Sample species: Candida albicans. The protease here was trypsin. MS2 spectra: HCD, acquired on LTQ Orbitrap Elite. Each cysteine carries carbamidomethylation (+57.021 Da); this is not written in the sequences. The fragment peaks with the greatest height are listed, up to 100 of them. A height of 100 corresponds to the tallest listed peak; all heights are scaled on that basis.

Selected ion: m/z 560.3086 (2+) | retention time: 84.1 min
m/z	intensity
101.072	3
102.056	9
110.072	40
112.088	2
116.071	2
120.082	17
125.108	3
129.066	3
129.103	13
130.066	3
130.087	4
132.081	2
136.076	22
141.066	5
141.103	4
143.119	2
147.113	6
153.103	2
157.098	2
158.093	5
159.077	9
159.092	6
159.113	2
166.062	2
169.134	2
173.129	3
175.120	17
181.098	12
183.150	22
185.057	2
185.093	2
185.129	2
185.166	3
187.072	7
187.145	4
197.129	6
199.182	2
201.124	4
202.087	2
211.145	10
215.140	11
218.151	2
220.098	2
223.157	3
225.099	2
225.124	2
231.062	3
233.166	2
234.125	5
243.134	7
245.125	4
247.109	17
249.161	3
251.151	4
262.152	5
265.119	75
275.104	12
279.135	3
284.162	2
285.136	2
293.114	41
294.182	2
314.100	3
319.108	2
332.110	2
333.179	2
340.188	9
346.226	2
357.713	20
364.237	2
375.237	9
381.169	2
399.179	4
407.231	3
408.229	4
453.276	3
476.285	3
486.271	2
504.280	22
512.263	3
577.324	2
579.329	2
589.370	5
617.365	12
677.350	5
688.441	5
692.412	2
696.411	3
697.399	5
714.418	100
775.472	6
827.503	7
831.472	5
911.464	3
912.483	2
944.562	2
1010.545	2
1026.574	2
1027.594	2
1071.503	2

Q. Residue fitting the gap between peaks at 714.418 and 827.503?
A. With a residue mass of 113.084, leucine or isoleucine (L/I) matches the gap of 113.085.

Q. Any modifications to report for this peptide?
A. No modifications to list.

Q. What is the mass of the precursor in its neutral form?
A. 1118.603 Da, found by subtracting 1.00728 from the m/z and multiplying the difference by 2.

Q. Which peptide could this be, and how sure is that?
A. EYIPIELSR - confident

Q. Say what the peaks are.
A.
714.42: y6+
265.12: a2+
293.11: b2+
183.15: internal-IP-CO
504.28: y4+
136.08: imm(Y)
357.71: y6++
175.12: y1+
617.37: y5+
275.10: b2-H2O+
215.14: internal-IE-CO
211.15: internal-IP
340.19: internal-PIE
375.24: y3+
102.06: a1+
243.13: internal-IE
827.50: y7+
262.15: y2+
158.09: y1-NH3+
245.13: y2-NH3+
201.12: internal-LS
173.13: internal-LS-CO
696.41: y6-H2O+
453.28: internal-IPIE
225.12: internal-IE-H2O
112.09: imm(R-NH3)
486.27: y4-H2O+

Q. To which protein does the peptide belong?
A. Endoplasmic reticulum protein ERp29, C-terminal domain family protein (FOB64_000647, A0A8H6F7A0), residues 124 to 132.

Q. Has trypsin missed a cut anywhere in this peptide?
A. None.

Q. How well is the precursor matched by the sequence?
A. That is an error of +4.9 ppm, since the calculated m/z is 560.3059.

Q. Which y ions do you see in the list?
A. y1, y2, y3, y4, y5, y6 and y7.